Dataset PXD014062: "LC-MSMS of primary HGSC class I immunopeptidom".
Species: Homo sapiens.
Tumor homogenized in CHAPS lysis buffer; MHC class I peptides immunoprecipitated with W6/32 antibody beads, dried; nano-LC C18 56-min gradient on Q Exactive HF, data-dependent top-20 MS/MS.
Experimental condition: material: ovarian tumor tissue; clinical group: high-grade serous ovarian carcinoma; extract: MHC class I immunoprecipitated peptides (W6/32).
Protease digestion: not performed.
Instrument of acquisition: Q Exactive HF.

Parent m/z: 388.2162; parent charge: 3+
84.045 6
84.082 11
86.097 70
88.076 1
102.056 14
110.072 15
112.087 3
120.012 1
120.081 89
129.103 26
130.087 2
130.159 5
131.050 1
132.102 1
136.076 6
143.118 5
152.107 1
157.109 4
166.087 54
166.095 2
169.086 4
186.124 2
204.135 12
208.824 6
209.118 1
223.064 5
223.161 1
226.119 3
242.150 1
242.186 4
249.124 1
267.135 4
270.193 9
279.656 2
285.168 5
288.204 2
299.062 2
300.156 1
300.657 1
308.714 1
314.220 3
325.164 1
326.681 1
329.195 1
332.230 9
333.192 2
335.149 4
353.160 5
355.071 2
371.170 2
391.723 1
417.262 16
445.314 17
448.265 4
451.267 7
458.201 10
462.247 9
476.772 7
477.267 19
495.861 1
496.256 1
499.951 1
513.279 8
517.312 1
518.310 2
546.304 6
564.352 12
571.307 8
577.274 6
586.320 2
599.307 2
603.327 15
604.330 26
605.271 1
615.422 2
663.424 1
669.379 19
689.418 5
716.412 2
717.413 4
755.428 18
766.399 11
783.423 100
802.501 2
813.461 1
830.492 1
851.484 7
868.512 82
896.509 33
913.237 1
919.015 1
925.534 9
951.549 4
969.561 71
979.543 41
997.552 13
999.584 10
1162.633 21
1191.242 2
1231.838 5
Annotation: 84.045 is imm. Q-NH3 | 86.097 is imm. L/I | 112.087 is imm. R-NH3 | 120.081 is imm. F | 166.087 is y1 | 242.150 is int(QL) | 249.124 is y2-H2O | 267.135 is y2 | 285.168 is b2 | 326.681 is b5-NH3^2 | 496.256 is b4-NH3 | 513.279 is b4 | 669.379 is b5 | 755.428 is a6 | 766.399 is b6-NH3 | 783.423 is b6 | 868.512 is a7 | 896.509 is b7 | 969.561 is a8 | 979.543 is b8-H2O | 997.552 is b8 | 1162.633 is p
Rank 1: RQLDRNLTF
How sure: near certain, 99%
Not ruled out: nothing close
PTMs: none
Elemental formula: C50H83N17O15
Calculated mass: 1161.6255 Da
Explained intensity: 61%
Cleavages seen: 6 of 8
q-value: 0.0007
Taxon: Homo sapiens
Probable co-eluting peptide: RLFEGIIKGK, charge 3, m/z 387.58; its peaks: 204.135 is y2 | 270.193 is b2 | 332.230 is y3 | 417.262 is b3 | 445.314 is y4 | 546.304 is b4 | 603.327 is b5 | 615.422 is y6 | 716.412 is b6